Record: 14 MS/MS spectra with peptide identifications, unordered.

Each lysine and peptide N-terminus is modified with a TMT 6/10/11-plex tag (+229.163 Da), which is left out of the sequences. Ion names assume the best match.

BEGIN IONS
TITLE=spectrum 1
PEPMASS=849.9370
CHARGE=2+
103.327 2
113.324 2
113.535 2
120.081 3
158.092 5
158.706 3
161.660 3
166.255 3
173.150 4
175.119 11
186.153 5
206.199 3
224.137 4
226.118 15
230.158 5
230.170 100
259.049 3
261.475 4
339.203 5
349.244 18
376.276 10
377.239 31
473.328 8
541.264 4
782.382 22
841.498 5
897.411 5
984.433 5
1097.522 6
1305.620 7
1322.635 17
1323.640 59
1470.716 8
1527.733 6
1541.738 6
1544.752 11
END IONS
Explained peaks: y1 +R at 175.12, y7 at 782.38, y8 +D at 897.41, y9 +S at 984.43, y10 +L at 1097.52, y12 +PQ at 1322.64, b1 +F at 377.24, y1-NH3 at 158.09, y12-NH3 at 1305.62, a1 at 349.24, int(PQL) at 339.20, int(PQLSD) at 541.26, imm(F) at 120.08, tag ion at 230.17
Top candidate: FPQLSDTSFANSR
Confidence in the match: firm, 99%
PTMs: only the fixed ones | Mass error: +1.1 ppm

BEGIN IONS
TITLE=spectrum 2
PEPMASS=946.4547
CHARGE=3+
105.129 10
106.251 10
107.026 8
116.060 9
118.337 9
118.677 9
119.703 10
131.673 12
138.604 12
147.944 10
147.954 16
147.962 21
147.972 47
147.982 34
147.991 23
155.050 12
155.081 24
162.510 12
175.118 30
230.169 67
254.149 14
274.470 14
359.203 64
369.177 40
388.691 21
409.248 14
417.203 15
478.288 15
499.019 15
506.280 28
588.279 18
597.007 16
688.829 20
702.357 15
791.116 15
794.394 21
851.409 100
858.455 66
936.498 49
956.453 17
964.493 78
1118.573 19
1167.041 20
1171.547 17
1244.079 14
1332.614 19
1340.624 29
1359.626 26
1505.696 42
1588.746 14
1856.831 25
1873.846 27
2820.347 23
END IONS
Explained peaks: y1 +R at 175.12, y3 +PS at 359.20, y7 at 858.46, y12++ at 688.83, y13 +E at 1505.70, y17 at 1873.85, b2 +FE at 506.28, b5 +SNS at 794.39, b6 +G at 851.41, b7 +L at 964.49, b9 +PG at 1118.57, y8-NH3 at 956.45, y10-NH3 at 1171.55, y12-NH3 at 1359.63, y17-NH3 at 1856.83, a2 at 478.29, a7 at 936.50, int(PG) at 155.08, int(PGV) at 254.15, int(PGVD) at 369.18, tag ion at 230.17
Top candidate: FESNSGLPGVDESTSQDQSQRPSR
Confidence in the match: good, 90%
PTMs: only the fixed ones | Mass error: -0.1 ppm

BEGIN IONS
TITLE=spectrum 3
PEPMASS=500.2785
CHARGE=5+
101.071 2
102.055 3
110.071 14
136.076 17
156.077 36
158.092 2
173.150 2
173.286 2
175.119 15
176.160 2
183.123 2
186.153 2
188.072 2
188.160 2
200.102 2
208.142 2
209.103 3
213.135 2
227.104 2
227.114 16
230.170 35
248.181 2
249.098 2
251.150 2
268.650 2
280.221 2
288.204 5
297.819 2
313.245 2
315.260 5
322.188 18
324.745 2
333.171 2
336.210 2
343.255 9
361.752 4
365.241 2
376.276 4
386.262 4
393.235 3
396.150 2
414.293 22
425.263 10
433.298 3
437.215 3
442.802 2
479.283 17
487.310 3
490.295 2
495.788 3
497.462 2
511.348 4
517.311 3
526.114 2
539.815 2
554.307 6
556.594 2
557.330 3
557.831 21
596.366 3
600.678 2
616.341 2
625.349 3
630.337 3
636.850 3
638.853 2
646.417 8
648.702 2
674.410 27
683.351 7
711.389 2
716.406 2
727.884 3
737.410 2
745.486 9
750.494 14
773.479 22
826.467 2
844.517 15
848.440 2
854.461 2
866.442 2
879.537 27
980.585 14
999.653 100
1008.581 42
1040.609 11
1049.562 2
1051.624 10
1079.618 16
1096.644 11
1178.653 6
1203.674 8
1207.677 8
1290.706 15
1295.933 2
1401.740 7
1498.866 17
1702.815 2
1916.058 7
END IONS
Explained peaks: y1 +R at 175.12, y2 +L at 288.20, y3 +H at 425.26, y3++ at 213.14, y4 +E at 554.31, y5 +E at 683.35, y6 +K at 1040.61, y7 +Y at 1203.67, y8 +S at 1290.71, b1 +Y at 393.24, b2 +K at 750.49, b3 +E at 879.54, b4 +E at 1008.58, b5 +A at 1079.62, b6 +Q at 1207.68, b10+++ at 648.70, y1-NH3 at 158.09, y4-H2O++ at 268.65, y5-H2O++ at 333.17, y8-H2O++ at 636.85, y9-NH3 at 1401.74, b4-H2O++ at 495.79, b7-H2O++ at 638.85, a1 at 365.24, a4 at 980.59, a5 at 1051.62, int(EEH) at 396.15, int(SYKE) at 737.41, imm(Q) at 101.07, imm(E) at 102.06, imm(H) at 110.07, imm(Y) at 136.08, tag ion at 230.17
Top candidate: YKEEAQSYKEEHLR
Confidence in the match: firm, 99%
PTMs: only the fixed ones | Mass error: -0.8 ppm

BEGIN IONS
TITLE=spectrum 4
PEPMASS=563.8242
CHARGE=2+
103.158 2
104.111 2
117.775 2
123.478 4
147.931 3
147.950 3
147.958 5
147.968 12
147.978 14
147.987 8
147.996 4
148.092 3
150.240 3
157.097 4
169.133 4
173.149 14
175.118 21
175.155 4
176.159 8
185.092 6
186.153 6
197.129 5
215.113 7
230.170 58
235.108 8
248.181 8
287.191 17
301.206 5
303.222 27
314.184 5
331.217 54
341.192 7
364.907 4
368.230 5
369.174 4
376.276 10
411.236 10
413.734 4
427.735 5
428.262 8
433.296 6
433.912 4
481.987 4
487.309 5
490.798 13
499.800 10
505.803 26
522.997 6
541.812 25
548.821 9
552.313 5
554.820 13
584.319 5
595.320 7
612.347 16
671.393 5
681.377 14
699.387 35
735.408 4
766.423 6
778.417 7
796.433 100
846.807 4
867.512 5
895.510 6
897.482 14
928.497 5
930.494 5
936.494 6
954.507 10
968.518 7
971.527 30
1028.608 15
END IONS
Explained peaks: y1 +R at 175.12, y4 +PVG at 428.26, b1 +T at 331.22, b4 +PSP at 612.35, b5 +S at 699.39, b6 +P at 796.43, b7 +V at 895.51, y2-NH3 at 215.11, y3-NH3 at 314.18, y4-NH3 at 411.24, y6-NH3 at 595.32, y7-H2O++ at 341.19, b5-H2O at 681.38, b6-H2O at 778.42, a1 at 303.22, a3 at 487.31, a5 at 671.39, a7 at 867.51, prec-H2O++ at 554.82, int(VG) at 157.10, int(PV-CO) at 169.13, int(PS) at 185.09, int(PV) at 197.13, int(PSPS) at 369.17, tag ion at 230.17
Top candidate: TPSPSPVGR
Confidence in the match: firm, 99%
PTMs: only the fixed ones | Mass error: -0.6 ppm

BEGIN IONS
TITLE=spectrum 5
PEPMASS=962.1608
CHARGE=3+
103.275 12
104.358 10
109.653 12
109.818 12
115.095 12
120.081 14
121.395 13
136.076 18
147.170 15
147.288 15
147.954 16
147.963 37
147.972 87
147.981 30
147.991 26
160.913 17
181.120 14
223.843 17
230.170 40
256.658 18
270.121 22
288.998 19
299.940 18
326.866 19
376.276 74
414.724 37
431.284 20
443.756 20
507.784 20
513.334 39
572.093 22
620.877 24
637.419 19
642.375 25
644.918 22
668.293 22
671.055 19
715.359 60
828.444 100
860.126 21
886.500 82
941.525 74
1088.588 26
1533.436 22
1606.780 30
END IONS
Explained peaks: y1 +K at 376.28, y2 +H at 513.33, y3 +E at 642.38, y5 +PF at 886.50, y5++ at 443.76, y7++ +GA at 507.78, b4 at 715.36, b5 +I at 828.44, b6 +I at 941.53, b7 +F at 1088.59, imm(F) at 120.08, imm(Y) at 136.08, tag ion at 230.17
Top candidate: NQNEIIFGLNDGYYGAPFEHK
Confidence in the match: good, 90%
PTMs: only the fixed ones | Mass error: +0.3 ppm

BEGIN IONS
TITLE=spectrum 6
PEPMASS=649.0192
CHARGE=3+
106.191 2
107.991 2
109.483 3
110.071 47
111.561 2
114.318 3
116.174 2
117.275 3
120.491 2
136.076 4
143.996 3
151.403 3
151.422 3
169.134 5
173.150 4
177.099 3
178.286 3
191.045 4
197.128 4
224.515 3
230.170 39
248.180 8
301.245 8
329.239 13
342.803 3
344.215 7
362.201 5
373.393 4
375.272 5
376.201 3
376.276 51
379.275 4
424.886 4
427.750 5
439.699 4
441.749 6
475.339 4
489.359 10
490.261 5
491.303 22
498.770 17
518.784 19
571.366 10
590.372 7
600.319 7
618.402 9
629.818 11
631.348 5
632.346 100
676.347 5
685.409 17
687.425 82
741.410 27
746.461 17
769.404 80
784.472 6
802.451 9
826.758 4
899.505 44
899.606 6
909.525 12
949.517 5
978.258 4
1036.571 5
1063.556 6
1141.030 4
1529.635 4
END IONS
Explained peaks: y1 +K at 376.28, y2 +D at 491.30, y3 +V at 590.37, y4 +P at 687.43, y4++ at 344.22, y5 +D at 802.45, y6 +F at 949.52, y7 +N at 1063.56, b1 +V at 329.24, b4 +TSD at 632.35, b5 +H at 769.40, b6++ +I at 441.75, b7++ +N at 498.77, b9++ +FD at 629.82, b5-H2O++ at 376.20, b7-NH3++ at 490.26, a1 at 301.25, a5 at 741.41, int(PV-CO) at 169.13, int(PV) at 197.13, imm(H) at 110.07, tag ion at 230.17
Top candidate: VTSDHINFDPVDK
Confidence in the match: firm, 99%
PTMs: only the fixed ones | Mass error: -0.0 ppm

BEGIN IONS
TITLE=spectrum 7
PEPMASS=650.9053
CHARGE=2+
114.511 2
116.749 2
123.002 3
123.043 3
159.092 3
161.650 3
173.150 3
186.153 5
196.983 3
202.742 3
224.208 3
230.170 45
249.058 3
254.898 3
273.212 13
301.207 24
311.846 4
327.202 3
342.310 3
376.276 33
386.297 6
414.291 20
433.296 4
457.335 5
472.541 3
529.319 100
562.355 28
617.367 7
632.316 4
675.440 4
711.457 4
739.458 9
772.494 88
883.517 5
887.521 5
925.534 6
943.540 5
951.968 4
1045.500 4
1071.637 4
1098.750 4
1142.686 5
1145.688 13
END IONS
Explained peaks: y1 +K at 376.28, y2 +W at 562.36, y3 +L at 675.44, y4 +P at 772.49, y5 +D at 887.52, b1 +A at 301.21, b2 +L at 414.29, b3 +D at 529.32, b5 +PL at 739.46, b6 +W at 925.53, a1 at 273.21, a2 at 386.30, a5 at 711.46, imm(W) at 159.09, tag ion at 230.17
Top candidate: ALDPLWK
Confidence in the match: firm, 99%
PTMs: only the fixed ones | Mass error: +0.3 ppm

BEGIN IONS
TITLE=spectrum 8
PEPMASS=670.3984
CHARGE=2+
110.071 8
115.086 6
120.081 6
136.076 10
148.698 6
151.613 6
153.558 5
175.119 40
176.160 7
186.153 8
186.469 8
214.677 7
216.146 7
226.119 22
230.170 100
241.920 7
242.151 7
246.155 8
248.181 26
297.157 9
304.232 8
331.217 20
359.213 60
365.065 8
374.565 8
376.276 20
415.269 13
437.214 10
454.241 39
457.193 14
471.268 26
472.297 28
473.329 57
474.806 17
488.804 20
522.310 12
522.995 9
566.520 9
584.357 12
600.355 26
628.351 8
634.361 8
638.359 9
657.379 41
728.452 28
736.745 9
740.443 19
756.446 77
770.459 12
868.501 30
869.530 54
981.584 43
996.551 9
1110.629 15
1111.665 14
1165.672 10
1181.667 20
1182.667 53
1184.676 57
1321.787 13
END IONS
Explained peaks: y1 +R at 175.12, y2 +A at 246.16, y4 +PQ at 471.27, y5 +L at 584.36, y7 +GV at 740.44, y8 +Q at 868.50, y9 +L at 981.58, b1 +E at 359.21, b2 +L at 472.30, b3 +Q at 600.36, b4 +G at 657.38, b5 +V at 756.45, b6 +L at 869.53, b9 +PQA at 1165.67, y4-NH3 at 454.24, a1 at 331.22, a5 at 728.45, int(PQ) at 226.12, int(LQ) at 242.15, int(PQA) at 297.16, tag ion at 230.17
Top candidate: ELQGVLPQAR
Confidence in the match: firm, 99%
PTMs: only the fixed ones | Mass error: +0.0 ppm

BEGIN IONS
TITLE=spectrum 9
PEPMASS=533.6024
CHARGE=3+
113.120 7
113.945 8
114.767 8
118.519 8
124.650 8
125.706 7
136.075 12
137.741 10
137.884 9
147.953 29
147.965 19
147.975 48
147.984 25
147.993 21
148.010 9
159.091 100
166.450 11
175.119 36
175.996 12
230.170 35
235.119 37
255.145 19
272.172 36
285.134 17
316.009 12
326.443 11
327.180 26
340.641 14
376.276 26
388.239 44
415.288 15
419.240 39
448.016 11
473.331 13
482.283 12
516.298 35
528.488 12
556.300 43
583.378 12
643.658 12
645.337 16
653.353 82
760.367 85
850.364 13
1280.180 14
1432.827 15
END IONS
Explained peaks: y1 +R at 175.12, y2 +P at 272.17, y3 +F at 419.24, y4 +H at 556.30, y5 +P at 653.35, y5++ at 327.18, b2 +SA at 388.24, b3 +Q at 516.30, b4 +E at 645.34, b5 +D at 760.37, y2-NH3 at 255.15, int(PH) at 235.12, int(HF) at 285.13, imm(W) at 159.09, tag ion at 230.17
Top candidate: SAQEDWPHFPR
Confidence in the match: firm, 99%
PTMs: only the fixed ones | Mass error: +0.8 ppm

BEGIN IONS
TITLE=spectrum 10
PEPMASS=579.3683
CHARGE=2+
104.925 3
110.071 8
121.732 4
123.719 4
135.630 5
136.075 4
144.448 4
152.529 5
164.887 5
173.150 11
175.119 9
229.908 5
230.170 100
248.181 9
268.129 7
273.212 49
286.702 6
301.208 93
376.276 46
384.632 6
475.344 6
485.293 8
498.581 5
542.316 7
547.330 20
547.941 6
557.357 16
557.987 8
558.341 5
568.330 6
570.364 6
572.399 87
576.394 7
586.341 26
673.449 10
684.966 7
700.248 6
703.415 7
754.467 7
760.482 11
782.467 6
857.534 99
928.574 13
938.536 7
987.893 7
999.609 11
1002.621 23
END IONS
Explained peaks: y1 +K at 376.28, y2 +V at 475.34, y3 +P at 572.40, y4 +T at 673.45, y5 +S at 760.48, y6 +P at 857.53, b1 +A at 301.21, b3 +PS at 485.29, b4 +T at 586.34, b6 +PV at 782.47, b4-H2O at 568.33, a1 at 273.21, a6 at 754.47, prec-H2O++ at 570.36, tag ion at 230.17
Top candidate: APSTPVK
Confidence in the match: firm, 99%
PTMs: only the fixed ones | Mass error: -0.1 ppm

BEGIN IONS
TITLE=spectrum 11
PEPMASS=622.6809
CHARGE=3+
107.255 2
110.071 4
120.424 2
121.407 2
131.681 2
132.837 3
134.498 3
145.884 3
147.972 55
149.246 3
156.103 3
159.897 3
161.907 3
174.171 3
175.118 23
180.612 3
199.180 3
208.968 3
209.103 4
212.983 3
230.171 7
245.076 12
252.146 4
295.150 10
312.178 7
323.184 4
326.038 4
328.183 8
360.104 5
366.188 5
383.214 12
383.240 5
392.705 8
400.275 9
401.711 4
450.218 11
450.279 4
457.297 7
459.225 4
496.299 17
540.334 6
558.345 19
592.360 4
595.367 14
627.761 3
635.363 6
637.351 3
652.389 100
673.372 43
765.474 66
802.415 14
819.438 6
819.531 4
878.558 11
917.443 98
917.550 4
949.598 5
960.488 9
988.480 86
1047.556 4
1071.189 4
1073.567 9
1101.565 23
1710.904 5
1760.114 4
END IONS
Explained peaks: y1 +R at 175.12, y2 +H at 312.18, y3 +A at 383.21, y4 +L at 496.30, y5 +V at 595.37, y6 +G at 652.39, y7 +I at 765.47, y7++ at 383.24, y8 +I at 878.56, y9 +A at 949.60, b2 +GL at 400.28, b3 +G at 457.30, b4 +T at 558.35, b5 +D at 673.37, b6 +E at 802.42, b7 +D at 917.44, b8 +A at 988.48, b9 +I at 1101.57, y2-NH3 at 295.15, y3-NH3 at 366.19, y6-NH3 at 635.36, b4-H2O at 540.33, a8 at 960.49, a9 at 1073.57, int(AH) at 209.10, int(DE) at 245.08, int(DED) at 360.10, imm(H) at 110.07, tag ion at 230.17
Top candidate: GLGTDEDAIIGVLAHR
Confidence in the match: firm, 99%
PTMs: only the fixed ones | Mass error: -0.1 ppm

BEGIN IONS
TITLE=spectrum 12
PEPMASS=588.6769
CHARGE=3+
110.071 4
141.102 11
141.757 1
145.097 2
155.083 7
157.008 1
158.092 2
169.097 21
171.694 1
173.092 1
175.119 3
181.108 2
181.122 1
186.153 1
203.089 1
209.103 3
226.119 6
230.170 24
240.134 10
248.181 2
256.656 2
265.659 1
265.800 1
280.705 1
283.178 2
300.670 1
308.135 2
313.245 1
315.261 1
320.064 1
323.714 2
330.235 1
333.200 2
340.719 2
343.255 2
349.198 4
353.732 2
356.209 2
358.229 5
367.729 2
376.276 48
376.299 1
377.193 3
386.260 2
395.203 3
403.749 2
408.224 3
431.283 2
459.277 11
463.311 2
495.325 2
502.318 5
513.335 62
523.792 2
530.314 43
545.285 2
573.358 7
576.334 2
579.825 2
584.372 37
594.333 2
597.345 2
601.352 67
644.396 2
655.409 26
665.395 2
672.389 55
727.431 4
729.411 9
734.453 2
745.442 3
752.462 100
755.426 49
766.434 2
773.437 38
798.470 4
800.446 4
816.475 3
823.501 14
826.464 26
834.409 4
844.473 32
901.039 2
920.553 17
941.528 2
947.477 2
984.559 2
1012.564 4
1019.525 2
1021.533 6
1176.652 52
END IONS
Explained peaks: y1 +K at 376.28, y2 +H at 513.34, y3 +A at 584.37, y4 +A at 655.41, y5 +P at 752.46, y6 +A at 823.50, y7 +P at 920.55, b2 +GA at 358.23, b3 +T at 459.28, b4 +A at 530.31, b5 +A at 601.35, b6 +A at 672.39, b7 +T at 773.44, b8 +A at 844.47, b9 +P at 941.53, b10 +A at 1012.56, y2-H2O at 495.33, b7-H2O at 755.43, b8-H2O at 826.46, a2 at 330.24, a3 at 431.28, a4 at 502.32, a5 at 573.36, a6 at 644.40, a7 at 745.44, a8 at 816.48, int(AP-CO) at 141.10, int(AT-CO) at 145.10, int(AT-H2O) at 155.08, int(AP) at 169.10, int(AT) at 173.09, int(AH-CO) at 181.11, int(AH) at 209.10, int(APA) at 240.13, int(PAAH) at 377.19, int(PAPAA) at 408.22, int(PAPAAH) at 545.29, imm(H) at 110.07, tag ion at 230.17
Top candidate: GATAAATAPAPAAHK
Confidence in the match: firm, 99%
PTMs: only the fixed ones | Mass error: -0.4 ppm

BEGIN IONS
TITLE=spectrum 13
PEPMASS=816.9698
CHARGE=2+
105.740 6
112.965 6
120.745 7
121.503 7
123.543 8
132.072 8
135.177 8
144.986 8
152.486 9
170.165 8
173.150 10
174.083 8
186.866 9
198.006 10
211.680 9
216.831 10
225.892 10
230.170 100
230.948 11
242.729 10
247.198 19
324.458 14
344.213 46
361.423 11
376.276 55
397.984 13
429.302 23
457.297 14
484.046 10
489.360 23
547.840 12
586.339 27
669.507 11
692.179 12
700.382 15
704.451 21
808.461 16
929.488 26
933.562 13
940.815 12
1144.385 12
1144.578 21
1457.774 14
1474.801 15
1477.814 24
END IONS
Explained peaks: y1 +K at 376.28, y2 +I at 489.36, y4 +SQ at 704.45, y6 +TQ at 933.56, b1 +N at 344.21, b2 +L at 457.30, b3 +E at 586.34, b4 +N at 700.38, b6 +TQ at 929.49, b8 +SQ at 1144.58, a2 at 429.30, prec-NH3++ at 808.46, tag ion at 230.17
Top candidate: NLENTQSQIK
Confidence in the match: firm, 99%
PTMs: only the fixed ones | Mass error: +0.1 ppm

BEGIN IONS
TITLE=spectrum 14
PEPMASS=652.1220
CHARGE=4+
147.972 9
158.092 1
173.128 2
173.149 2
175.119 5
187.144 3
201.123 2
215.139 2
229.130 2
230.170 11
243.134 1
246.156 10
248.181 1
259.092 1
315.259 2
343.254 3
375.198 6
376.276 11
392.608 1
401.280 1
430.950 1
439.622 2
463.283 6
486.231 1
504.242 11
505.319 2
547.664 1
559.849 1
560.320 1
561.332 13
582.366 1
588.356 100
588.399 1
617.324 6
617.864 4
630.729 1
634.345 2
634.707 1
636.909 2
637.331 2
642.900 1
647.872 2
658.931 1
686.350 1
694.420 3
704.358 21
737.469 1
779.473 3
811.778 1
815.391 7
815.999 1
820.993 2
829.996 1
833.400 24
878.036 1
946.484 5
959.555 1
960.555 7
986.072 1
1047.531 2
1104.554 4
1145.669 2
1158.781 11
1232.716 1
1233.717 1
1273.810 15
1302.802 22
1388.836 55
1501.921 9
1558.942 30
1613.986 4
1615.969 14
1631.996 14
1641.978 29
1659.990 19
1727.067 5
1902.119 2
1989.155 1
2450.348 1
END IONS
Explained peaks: y1 +R at 175.12, y2 +A at 246.16, y3 +E at 375.20, y4 +E at 504.24, y5 +L at 617.32, y6 +S at 704.36, y7 +E at 833.40, y8 +I at 946.48, y9 +T at 1047.53, y10 +G at 1104.55, b4 at 1158.78, b5 +D at 1273.81, b6 +D at 1388.84, b7 +L at 1501.92, b8 +G at 1558.94, b9 +T at 1659.99, b11 +IE at 1902.12, b11+++ at 634.71, b12 +S at 1989.16, y1-NH3 at 158.09, y2-NH3 at 229.13, y4-H2O at 486.23, y6-H2O at 686.35, y7-H2O at 815.39, b9-H2O at 1641.98, b10-H2O++ at 878.04, b12-H2O++ at 986.07, a9 at 1632.00, prec-NH3++++ at 647.87, int(SL-CO) at 173.13, int(TI-CO) at 187.14, int(SL) at 201.12, int(TI) at 215.14, int(IE) at 243.13, int(EE) at 259.09, tag ion at 230.17
Top candidate: KKVDDDLGTIESLEEAR
Confidence in the match: firm, 99%
PTMs: only the fixed ones | Mass error: +0.4 ppm

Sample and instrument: Sample origin: Canis lupus familiaris. Proteins were proteolysed with trypsin. Source instrument: Orbitrap Fusion Lumos.